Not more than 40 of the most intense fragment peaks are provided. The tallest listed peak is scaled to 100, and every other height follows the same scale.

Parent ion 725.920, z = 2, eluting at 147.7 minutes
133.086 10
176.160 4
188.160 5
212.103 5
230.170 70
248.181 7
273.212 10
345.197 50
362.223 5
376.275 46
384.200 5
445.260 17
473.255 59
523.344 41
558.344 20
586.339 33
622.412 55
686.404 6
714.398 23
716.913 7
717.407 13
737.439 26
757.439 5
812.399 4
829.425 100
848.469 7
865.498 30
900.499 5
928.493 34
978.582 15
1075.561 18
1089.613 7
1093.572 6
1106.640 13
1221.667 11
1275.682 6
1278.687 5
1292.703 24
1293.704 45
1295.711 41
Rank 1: [+229.1629]-DQIQDVFK[+229.1629] (confidence 0.99)
Modifications: a TMT 6/10/11-plex tag on the N-terminus and a TMT 6/10/11-plex tag on K8 | Formula: C60[13C]8H109N13[15N]2O19 | Explained intensity: 78%
Fragment matches: 376.275 (y1 +K[+229.1629]), 523.344 (y2 +F), 622.412 (y3 +V), 737.439 (y4 +D), 865.498 (y5 +Q), 978.582 (y6 +I), 1106.640 (y7 +Q), 345.197 (b1 +[+229.1629]-D), 473.255 (b2 +Q), 586.339 (b3 +I), 714.398 (b4 +Q), 829.425 (b5 +D), 928.493 (b6 +V), 1075.561 (b7 +F), 848.469 (y5-NH3), 1089.613 (y7-NH3), 812.399 (b5-NH3), 445.260 (a2), 558.344 (a3), 686.404 (a4), 900.499 (a6), 716.913 (precursor-H2O 2+), 717.407 (precursor-NH3 2+), 230.170 (intact tag)

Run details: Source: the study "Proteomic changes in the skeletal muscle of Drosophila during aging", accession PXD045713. The material is from Drosophila melanogaster. The digestion used trypsin. Measured on Orbitrap Fusion (HCD).